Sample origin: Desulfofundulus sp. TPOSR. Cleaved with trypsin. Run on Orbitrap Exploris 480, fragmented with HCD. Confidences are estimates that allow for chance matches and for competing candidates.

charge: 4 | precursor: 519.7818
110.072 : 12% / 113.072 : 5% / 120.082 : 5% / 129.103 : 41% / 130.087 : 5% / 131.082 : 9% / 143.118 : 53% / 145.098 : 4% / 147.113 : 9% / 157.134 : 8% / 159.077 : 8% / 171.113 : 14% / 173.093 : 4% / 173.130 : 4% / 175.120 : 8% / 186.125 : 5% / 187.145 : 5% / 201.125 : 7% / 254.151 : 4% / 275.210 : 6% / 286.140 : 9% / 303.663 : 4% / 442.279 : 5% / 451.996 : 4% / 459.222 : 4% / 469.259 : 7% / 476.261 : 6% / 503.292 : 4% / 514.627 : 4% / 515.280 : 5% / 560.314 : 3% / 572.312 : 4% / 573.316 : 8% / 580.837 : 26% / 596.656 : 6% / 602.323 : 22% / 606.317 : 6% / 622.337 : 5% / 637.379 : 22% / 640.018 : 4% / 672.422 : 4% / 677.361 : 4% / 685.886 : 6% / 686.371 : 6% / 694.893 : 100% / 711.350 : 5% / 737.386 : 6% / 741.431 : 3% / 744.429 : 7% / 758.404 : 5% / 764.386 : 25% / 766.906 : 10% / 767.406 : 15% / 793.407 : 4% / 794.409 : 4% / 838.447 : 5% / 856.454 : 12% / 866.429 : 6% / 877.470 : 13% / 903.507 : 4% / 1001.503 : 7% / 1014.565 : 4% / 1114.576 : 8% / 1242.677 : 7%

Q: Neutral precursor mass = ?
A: 2075.098 Da, from (m/z − 1.00728) × 4.

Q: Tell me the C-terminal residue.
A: Arginine, written R.

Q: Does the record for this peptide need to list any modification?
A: Modifications to report: none.

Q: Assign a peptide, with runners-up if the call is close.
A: GTISGKGELNNKISAHFFR [high]

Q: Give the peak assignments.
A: {"y6": 764.386, "y16+++": 602.323, "y13++ 13C": 767.406, "y7": 877.470, "imm. H": 110.072, "y13++": 766.906, "a2": 131.082, "y15+++": 573.316, "b2": 159.077, "y1": 175.120, "y3": 469.259, "y4": 606.317, "y13-NH3++": 758.404, "imm. F": 120.082, "p-H2O++++": 515.280, "y5": 677.361, "y4++": 303.663, "y8++": 503.292, "y16++++": 451.996, "b3-H2O": 254.151, "y17+++": 640.018, "y9++": 560.314}